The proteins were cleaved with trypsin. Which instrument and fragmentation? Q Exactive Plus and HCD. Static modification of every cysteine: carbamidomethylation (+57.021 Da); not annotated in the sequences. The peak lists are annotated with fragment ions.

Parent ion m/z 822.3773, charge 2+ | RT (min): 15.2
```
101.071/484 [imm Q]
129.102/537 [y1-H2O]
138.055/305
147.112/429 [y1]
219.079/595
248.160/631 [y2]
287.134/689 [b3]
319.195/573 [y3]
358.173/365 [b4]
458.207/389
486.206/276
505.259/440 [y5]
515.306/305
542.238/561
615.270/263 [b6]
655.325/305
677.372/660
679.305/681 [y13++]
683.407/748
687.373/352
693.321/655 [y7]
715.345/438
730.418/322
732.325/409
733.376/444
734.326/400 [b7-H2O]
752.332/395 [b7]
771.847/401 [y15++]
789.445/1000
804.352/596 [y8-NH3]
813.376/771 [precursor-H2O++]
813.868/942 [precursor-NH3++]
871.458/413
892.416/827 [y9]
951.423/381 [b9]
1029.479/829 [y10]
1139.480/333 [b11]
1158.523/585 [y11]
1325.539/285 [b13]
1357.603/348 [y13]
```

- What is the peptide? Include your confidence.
  TGQAQEHAQGMGEATK [0.99]